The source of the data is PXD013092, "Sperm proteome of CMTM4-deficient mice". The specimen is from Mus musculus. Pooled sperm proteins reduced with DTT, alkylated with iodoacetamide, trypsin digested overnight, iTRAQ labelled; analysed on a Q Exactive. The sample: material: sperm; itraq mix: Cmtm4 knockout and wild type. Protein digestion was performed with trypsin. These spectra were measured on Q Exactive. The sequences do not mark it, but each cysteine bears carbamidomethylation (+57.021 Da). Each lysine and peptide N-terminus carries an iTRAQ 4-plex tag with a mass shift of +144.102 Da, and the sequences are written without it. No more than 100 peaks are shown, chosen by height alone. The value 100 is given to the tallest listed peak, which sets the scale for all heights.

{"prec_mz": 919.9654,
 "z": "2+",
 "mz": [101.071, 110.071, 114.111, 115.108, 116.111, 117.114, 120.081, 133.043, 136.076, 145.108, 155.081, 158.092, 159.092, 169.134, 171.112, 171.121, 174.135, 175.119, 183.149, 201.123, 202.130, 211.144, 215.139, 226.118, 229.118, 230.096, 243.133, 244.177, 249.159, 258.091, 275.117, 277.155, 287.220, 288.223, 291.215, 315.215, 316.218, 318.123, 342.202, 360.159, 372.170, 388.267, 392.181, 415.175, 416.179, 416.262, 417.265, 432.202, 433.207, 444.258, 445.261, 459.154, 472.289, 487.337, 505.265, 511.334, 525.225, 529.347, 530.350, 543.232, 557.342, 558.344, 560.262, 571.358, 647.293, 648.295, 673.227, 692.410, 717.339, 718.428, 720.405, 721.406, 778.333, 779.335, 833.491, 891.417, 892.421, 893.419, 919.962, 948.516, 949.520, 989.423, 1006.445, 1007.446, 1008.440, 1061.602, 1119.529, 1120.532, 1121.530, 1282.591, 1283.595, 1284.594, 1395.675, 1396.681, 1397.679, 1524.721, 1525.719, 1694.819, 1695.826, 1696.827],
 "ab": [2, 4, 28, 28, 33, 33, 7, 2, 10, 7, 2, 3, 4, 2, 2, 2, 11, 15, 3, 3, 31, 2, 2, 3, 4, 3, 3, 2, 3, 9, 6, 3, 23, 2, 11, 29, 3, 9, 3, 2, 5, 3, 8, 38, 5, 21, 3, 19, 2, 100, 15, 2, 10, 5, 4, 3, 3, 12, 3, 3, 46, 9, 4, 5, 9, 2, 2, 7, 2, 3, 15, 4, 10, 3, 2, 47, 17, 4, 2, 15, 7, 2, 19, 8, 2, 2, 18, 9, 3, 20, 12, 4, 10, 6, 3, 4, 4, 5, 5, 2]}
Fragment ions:
m/z 175.119: y1
m/z 432.202: y3
m/z 560.262: y4
m/z 647.293: y5
m/z 778.333: y6
m/z 891.417: y7
m/z 1006.445: y8
m/z 1119.529: y9
m/z 1282.591: y10
m/z 1395.675: y11
m/z 1524.721: y12
m/z 202.130: b1
m/z 315.215: b2
m/z 444.258: b3
m/z 557.342: b4
m/z 720.405: b5
m/z 833.491: b6
m/z 948.516: b7
m/z 1061.602: b8
m/z 158.092: y1-NH3
m/z 318.123: y2-NH3
m/z 415.175: y3-NH3
m/z 543.232: y4-NH3
m/z 989.423: y8-NH3
m/z 174.135: a1
m/z 287.220: a2
m/z 416.262: a3
m/z 529.347: a4
m/z 692.410: a5
m/z 919.962: p(2+)
m/z 201.123: int LD-CO
m/z 215.139: int LE-CO
m/z 226.118: int QP
m/z 229.118: int LD
m/z 230.096: int PC-CO
m/z 243.133: int LE
m/z 249.159: int LY-CO
m/z 258.091: int PC
m/z 277.155: int LY
m/z 342.202: int LDL
m/z 360.159: int DLM
m/z 392.181: int YLD
m/z 505.265: int LYLD
m/z 101.071: Q immonium
m/z 133.043: C(cam) immonium
m/z 136.076: Y immonium
m/z 145.108: cleaved tag
m/z 114.111: reporter ion
m/z 115.108: reporter ion
m/z 116.111: reporter ion
m/z 117.114: reporter ion
m/z 288.223: a2+i
m/z 316.218: b2+i
m/z 416.179: y3-NH3+i
m/z 417.265: a3+i
m/z 433.207: y3+i
m/z 445.261: b3+i
m/z 530.350: a4+i
m/z 558.344: b4+i
m/z 648.295: y5+i
m/z 721.406: b5+i
m/z 779.335: y6+i
m/z 892.421: y7+i
m/z 893.419: y7+2i
m/z 949.520: b7+i
m/z 1007.446: y8+i
m/z 1120.532: y9+i
m/z 1121.530: y9+2i
m/z 1283.595: y10+i
m/z 1284.594: y10+2i
m/z 1396.681: y11+i
m/z 1397.679: y11+2i
m/z 1525.719: y12+i
Sequences that fit:
- GLELYLDLMSQPCR	0.99
Elemental formula: C77[13C]3H131N20[15N]O24S2
Share of listed intensity explained: 89%
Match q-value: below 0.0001
Source protein: Glutathione S-transferase theta-3 (Gstt3, Q99L20)
Residues: 2-15
Protein's organism: Mus musculus